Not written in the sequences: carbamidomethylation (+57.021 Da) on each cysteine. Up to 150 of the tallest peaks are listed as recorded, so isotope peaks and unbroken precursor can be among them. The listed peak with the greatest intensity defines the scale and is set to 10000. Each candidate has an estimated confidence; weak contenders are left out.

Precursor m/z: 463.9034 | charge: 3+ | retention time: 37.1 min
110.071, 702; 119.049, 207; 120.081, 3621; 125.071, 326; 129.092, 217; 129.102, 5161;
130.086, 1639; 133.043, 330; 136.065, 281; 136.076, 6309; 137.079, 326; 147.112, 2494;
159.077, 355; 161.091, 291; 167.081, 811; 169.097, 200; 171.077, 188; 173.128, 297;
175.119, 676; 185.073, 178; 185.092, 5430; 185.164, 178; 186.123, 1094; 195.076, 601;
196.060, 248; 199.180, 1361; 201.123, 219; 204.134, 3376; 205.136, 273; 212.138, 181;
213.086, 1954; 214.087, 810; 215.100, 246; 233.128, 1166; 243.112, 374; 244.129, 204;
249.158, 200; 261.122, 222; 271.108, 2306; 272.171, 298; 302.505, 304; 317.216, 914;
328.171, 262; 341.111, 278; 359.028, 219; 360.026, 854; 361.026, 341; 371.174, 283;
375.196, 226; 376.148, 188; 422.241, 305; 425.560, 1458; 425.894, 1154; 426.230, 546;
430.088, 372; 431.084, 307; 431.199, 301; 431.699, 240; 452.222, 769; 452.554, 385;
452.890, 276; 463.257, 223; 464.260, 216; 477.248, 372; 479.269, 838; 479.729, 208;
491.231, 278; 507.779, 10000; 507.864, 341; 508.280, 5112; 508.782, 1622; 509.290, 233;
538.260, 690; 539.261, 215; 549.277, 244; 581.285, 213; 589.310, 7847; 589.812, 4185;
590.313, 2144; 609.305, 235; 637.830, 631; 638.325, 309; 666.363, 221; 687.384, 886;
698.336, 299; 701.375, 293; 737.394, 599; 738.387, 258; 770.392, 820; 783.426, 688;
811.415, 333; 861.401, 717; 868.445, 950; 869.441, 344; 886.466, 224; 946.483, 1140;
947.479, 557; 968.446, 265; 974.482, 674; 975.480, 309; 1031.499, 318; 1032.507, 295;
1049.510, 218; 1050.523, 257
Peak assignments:
147.112  y1 +K
204.134  y2 +G
317.216  y3 +I
477.248  y4 +C
687.384  y6 +PL
479.269  y8 2+ +NR
507.779  y9 2+ +G
589.310  y10 2+ +Y
637.830  y11 2+ +P
425.560  y11 3+
213.086  b2 +DP
376.148  b3 +Y
129.102  y1-H2O
130.086  y1-NH3
186.123  y2-H2O
195.076  b2-H2O
185.092  a2
233.128  internal-PY-CO
261.122  internal-PY
328.171  internal-GNR
371.174  internal-PLC
491.231  internal-YGNR
133.043  imm(C(cam))
136.076  imm(Y)
137.079  imm(Y) isotope
205.136  y2 isotope
425.894  y11 3+ isotope
426.230  y11 3+ 2nd isotope
508.280  y9 2+ isotope
508.782  y9 2+ 2nd isotope
589.812  y10 2+ isotope
590.313  y10 2+ 2nd isotope
Sequence: DPYGNRPLCIGK (prob. 99%)
Mods: only the fixed ones | Elemental formula: C60H96N18O18S | Calculated mass: 1388.6871 Da | Precursor mass error: +0.9 ppm | Matched intensity: 68% | Backbone bonds with an ion: 9 of 11 | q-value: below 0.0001 | Neutral mass: 1388.688 Da

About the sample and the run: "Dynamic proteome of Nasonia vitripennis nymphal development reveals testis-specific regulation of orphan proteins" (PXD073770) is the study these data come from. The sample was taken from Nasonia vitripennis. Proteins were subjected to digestion with trypsin. MS used: Q Exactive HF.